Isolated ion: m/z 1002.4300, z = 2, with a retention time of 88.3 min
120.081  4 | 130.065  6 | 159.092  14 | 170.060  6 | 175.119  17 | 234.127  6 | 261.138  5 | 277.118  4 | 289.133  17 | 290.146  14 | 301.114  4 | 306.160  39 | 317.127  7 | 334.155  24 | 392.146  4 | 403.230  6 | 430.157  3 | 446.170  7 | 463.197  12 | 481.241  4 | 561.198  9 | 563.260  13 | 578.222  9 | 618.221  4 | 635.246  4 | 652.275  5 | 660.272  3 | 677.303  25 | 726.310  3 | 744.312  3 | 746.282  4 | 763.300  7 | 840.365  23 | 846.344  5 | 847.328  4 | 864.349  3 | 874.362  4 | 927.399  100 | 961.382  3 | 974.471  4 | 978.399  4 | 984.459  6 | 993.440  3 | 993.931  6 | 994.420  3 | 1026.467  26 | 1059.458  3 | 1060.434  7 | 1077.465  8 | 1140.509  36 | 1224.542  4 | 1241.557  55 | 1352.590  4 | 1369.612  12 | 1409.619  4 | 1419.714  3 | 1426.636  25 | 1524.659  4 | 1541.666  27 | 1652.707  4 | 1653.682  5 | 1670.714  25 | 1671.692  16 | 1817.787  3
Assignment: WFEDGQTNVSYNC(cam)IDR [99%]
Mods: carbamidomethylation on C13
Molecular formula: C86H122N24O30S
Error: -1.2 ppm
Explained intensity: 81%
Cleavages seen: 15 of 15
Neutral mass: 2002.845 Da
Stretches of unproven order: none
What each peak is: 175.119 -> y1 +R, 290.146 -> y2 +D, 403.230 -> y3 +I, 563.260 -> y4 +C(cam), 677.303 -> y5 +N, 840.365 -> y6 +Y, 927.399 -> y7 +S, 1026.467 -> y8 +V, 1140.509 -> y9 +N, 1241.557 -> y10 +T, 1369.612 -> y11 +Q, 1426.636 -> y12 +G, 1541.666 -> y13 +D, 1670.714 -> y14 +E, 1817.787 -> y15 +F, 334.155 -> b2 +WF, 463.197 -> b3 +E, 578.222 -> b4 +D, 635.246 -> b5 +G, 763.300 -> b6 +Q, 864.349 -> b7 +T, 978.399 -> b8 +N, 1077.465 -> b9 +V, 660.272 -> y5-NH3, 1352.590 -> y11-NH3, 1409.619 -> y12-NH3, 1652.707 -> y14-H2O, 1653.682 -> y14-NH3, 746.282 -> b6-NH3, 846.344 -> b7-H2O, 847.328 -> b7-NH3, 1059.458 -> b9-H2O, 1060.434 -> b9-NH3, 306.160 -> a2, 277.118 -> int FE, 301.114 -> int DGQ, 392.146 -> int FED, 430.157 -> int EDGQ, 120.081 -> immonium F, 159.092 -> immonium W

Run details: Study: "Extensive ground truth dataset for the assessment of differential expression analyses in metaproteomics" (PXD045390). The digestion used trypsin. Instrument and fragmentation method: Orbitrap Exploris 480, HCD.